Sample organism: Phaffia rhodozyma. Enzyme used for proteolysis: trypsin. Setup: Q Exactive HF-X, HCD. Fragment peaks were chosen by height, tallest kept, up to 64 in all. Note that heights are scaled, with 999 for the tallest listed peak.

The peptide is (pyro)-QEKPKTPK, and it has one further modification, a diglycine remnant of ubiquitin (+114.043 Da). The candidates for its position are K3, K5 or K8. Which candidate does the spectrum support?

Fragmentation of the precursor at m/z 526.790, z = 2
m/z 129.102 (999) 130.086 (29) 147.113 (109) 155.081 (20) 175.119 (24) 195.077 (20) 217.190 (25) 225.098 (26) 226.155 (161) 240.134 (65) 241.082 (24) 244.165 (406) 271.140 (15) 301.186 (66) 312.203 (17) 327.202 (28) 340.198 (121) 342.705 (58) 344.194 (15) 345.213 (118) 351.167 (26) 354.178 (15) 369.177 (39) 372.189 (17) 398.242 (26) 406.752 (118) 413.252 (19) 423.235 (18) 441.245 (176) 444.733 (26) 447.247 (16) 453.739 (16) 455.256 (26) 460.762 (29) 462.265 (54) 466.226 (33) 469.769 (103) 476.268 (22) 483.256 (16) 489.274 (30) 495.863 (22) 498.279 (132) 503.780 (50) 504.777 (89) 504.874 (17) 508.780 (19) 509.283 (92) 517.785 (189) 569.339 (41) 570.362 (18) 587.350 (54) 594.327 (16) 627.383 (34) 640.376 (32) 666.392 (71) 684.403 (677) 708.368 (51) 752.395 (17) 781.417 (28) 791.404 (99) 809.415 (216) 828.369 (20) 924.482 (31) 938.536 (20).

It sits on K5: (pyro)-QEKPK(gg)TPK. Evidence: y5^2 at 342.705, y4 at 587.350 and y5 at 684.403. Fits K5. Does not fit K3. Putting the modification on K5 matches y2 at 244.165, y3 at 345.213 and b6 at 809.415; putting it on K8 does not.

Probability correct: 99%
Peak assignments: 147.113 is y1 | 244.165 is y2 | 345.213 is y3 | 587.350 is y4 | 684.403 is y5 | 342.705 is y5^2 | 406.752 is y6^2 | 241.082 is b2 | 369.177 is b3 | 466.226 is b4 | 708.368 is b5 | 809.415 is b6 | 453.739 is b7^2 | 129.102 is y1-18 | 130.086 is y1-17 | 226.155 is y2-18 | 327.202 is y3-18 | 569.339 is y4-18 | 666.392 is y5-18 | 398.242 is y6-17^2 | 462.265 is y7-18^2 | 351.167 is b3-18 | 791.404 is b6-18 | 444.733 is b7-18^2 | 781.417 is a6 | 517.785 is precursor-18^2 | 312.203 is int(PK(gg)-28) | 340.198 is int(PK(gg)) | 344.194 is int(K(gg)T) | 423.235 is int(PK(gg)T-18) | 441.245 is int(PK(gg)T)